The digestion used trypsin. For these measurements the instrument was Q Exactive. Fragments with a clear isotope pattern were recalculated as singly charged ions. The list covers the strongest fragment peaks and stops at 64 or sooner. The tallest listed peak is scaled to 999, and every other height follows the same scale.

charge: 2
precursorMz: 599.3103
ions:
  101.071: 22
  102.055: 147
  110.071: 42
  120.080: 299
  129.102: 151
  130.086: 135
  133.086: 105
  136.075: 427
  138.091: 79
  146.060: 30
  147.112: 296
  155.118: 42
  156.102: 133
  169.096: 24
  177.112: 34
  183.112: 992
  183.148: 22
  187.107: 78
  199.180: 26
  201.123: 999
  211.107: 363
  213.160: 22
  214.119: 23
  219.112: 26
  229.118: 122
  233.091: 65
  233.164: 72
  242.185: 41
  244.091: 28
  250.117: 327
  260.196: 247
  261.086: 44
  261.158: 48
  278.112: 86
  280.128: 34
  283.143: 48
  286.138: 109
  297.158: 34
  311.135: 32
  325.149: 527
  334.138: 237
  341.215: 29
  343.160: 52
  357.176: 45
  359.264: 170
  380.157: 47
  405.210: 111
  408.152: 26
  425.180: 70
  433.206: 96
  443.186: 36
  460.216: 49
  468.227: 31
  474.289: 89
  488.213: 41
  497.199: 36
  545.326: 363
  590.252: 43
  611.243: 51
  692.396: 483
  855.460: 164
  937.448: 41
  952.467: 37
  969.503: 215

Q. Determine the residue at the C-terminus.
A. K, that is, lysine.

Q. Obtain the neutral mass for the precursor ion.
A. It is 1196.606 Da, since (m/z − 1.00728) × 2 gives that value.

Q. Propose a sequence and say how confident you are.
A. EVNYFADVLK (secure, 99%)

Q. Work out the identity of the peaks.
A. [(102.06, "a1"), (120.08, "imm F"), (129.10, "y1-H2O"), (130.09, "y1-NH3"), (136.08, "imm Y"), (147.11, "y1"), (201.12, "a2"), (211.11, "b2-H2O"), (213.16, "int VL"), (214.12, "int VN"), (219.11, "int FA"), (229.12, "b2"), (242.19, "y2-H2O"), (250.12, "int NY-CO"), (260.20, "y2"), (278.11, "int NY"), (283.14, "int YF-CO"), (286.14, "int ADV"), (311.14, "int YF"), (325.15, "b3-H2O"), (334.14, "int FAD"), (343.16, "b3"), (359.26, "y3"), (425.18, "int NYF"), (433.21, "int FADV"), (474.29, "y4"), (488.21, "b4-H2O"), (497.20, "int YFAD"), (545.33, "y5"), (692.40, "y6"), (855.46, "y7"), (952.47, "y8-NH3"), (969.50, "y8")]

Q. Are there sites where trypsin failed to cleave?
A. Zero missed sites.

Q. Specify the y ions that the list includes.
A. y1, y2, y3, y4, y5, y6, y7 and y8.

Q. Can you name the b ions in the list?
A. b2 and b3.